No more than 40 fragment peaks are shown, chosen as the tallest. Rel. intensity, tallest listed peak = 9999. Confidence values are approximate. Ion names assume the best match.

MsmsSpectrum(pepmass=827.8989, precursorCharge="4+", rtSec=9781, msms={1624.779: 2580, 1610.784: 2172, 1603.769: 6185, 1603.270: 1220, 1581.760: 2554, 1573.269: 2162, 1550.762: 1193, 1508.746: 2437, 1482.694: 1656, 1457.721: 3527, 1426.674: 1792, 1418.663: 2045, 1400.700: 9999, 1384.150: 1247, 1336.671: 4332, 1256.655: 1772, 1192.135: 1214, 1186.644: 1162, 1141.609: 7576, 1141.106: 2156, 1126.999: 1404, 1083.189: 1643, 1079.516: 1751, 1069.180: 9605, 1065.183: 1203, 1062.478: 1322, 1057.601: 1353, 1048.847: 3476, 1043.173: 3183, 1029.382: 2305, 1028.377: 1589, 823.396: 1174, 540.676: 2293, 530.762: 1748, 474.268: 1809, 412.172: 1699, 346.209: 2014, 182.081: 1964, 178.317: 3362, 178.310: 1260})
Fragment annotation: 1400.700 is c24 2+; 1141.609 is c20 2+; 1336.671 is c23 2+; 1457.721 is c25 2+; 1029.382 is z8+H; 1418.663 is z24 2+; 346.209 is c3; 182.081 is y1; 474.268 is c4; 1426.674 is y24 2+; 1256.655 is c22 2+; 412.172 is y3; 1482.694 is z25 2+; 1028.377 is z8; 1126.999 is z18 2+; 1057.601 is c10; 1062.478 is z17 2+; 1603.270 is z27 2+; 1192.135 is c21 2+; 823.396 is precursor-H2O 4+; 1186.644 is c11
Top candidate: SQIQAQISALEEQLQQIRAETEC(cam)QNTEY
Match confidence: probable
Chemical formula: C137H222N40O53S
Theoretical neutral mass: 3307.5627 Da
Precursor error: +1.2 ppm
Share of listed intensity explained: 50%
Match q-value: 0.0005
Species: Homo sapiens
Measured neutral mass: 3307.566 Da
Order not fixed by the main ion series: Q2-I3, A5-L10, E12-E20, T26-E27

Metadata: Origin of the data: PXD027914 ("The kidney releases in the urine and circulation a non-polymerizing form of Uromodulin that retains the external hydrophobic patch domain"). Sample source (organism): Homo sapiens. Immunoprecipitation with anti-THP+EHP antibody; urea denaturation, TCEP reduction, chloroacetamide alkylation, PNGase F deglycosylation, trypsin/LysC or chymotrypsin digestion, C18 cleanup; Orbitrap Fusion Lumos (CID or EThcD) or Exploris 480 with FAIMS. Sample conditions: method: Orbitrap Fusion Lumos, chymotrypsin digest, EThcD. For digestion, chymotrypsin was used. Frag. method: EThcD.